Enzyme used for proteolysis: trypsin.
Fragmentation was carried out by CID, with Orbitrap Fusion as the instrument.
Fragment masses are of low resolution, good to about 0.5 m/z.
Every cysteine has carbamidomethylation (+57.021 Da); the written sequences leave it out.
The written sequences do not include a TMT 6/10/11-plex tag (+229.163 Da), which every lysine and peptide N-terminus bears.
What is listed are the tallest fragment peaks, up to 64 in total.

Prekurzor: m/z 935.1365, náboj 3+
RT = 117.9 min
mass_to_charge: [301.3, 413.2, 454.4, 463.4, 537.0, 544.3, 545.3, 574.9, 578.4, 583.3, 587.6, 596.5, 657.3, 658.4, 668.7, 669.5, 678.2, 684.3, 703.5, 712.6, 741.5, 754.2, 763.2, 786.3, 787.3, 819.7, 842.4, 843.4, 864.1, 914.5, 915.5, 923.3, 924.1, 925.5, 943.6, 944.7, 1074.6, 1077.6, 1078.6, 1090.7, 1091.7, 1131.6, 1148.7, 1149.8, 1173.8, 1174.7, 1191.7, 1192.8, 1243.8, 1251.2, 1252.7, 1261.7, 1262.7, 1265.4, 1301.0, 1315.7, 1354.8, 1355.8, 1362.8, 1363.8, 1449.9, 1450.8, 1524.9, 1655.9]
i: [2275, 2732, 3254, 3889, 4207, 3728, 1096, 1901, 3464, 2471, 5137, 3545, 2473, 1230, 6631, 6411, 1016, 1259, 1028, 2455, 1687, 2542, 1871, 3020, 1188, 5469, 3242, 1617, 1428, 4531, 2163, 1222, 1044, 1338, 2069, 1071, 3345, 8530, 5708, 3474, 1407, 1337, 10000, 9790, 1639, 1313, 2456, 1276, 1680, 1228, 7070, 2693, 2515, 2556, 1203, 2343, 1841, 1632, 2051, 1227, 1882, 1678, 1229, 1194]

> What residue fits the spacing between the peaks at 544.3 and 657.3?
The interval measures 113.0 and matches leucine or isoleucine (L/I), residue mass 113.1.

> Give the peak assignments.
y3: 413.2
y4: 544.3
y5: 657.3
y6: 786.3
y7: 914.5
y8: 1077.6
y9: 1148.7
y9++: 574.9
y10: 1261.7
y11: 1362.8
y12: 1449.9
b1: 301.3
b4: 583.3
b5: 684.3
b6: 741.5
b7: 842.4
b8: 943.6
b9: 1090.7
b10: 1191.7
b10++: 596.5
b11: 1354.8
b11++: 678.2
b14: 1655.9
b15++: 864.1
y9-NH3: 1131.6
b8-H2O: 925.5
b10-H2O: 1173.8
b12-H2O++: 712.6
b13-H2O: 1524.9
b14-H2O++: 819.7
y4 isotope: 545.3
y5 isotope: 658.4
y6 isotope: 787.3
b7 isotope: 843.4
y7 isotope: 915.5
b8 isotope: 944.7
y8 isotope: 1078.6
b9 isotope: 1091.7
b10-H2O isotope: 1174.7
b10 isotope: 1192.8
y10 isotope: 1262.7
b11 isotope: 1355.8
y11 isotope: 1363.8
y12 isotope: 1450.8

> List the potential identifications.
APGQTGTTFTYSTIAYQELMHTR
Confidence: 99%

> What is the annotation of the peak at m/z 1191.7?
That peak, m/z 1191.7, is b10: the first 10 residues (APGQTGTTFT), charge 1+.

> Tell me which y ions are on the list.
y3, y4, y5, y6, y7, y8, y9, y10, y11 and y12.